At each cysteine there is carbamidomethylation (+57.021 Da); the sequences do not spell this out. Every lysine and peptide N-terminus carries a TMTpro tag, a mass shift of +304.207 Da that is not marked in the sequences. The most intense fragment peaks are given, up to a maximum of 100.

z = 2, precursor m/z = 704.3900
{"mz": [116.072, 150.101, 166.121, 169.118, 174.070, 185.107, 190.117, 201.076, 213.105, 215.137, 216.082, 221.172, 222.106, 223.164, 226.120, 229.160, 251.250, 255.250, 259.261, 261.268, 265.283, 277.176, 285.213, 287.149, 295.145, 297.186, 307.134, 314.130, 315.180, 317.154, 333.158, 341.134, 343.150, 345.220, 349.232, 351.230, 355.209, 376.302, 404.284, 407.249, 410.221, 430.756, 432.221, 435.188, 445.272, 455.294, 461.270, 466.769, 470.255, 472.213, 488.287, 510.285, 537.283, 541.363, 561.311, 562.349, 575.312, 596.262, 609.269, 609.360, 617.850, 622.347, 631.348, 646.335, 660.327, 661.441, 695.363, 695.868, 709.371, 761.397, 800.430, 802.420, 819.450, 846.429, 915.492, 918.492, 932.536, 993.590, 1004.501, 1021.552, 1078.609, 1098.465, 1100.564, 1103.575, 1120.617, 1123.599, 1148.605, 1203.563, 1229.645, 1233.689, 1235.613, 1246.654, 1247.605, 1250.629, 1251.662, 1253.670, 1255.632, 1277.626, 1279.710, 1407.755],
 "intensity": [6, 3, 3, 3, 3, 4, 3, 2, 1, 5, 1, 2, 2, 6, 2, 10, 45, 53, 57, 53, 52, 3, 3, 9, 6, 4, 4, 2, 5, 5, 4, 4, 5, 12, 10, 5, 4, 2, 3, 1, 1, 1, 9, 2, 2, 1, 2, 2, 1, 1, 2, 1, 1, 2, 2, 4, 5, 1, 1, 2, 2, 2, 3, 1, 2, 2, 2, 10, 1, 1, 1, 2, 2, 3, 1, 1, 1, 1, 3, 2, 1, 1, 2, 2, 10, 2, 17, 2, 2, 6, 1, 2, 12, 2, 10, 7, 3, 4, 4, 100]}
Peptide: VSAVSIDGAER
Assignment confidence: very likely, 85%
Mods: only the fixed ones; Precursor mass error: -2.5 ppm; Matched intensity: 6%; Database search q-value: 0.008; Source protein: Torsin-1A-interacting protein 1 (LOC100755074, G3H7J2); Residues: 334-344; Order not shown by the fragments: S2-A3, V4-S5, I6-D7, G8-E10
Peak labels:
b1	404.284
y4	432.221
b3	562.349
y6	660.327
prec-NH3(2+)	695.868
y8	846.429
y10	1004.501
b10	1233.689

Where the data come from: Origin (species): Cricetulus griseus. Sample details: run type: fraction series; strain: CHO-K1 GS; material: cells; extract: tryptic peptides, high pH reversed-phase fraction; fraction: fraction 1. Cleaved with trypsin. MS/MS acquired on timsTOF Pro.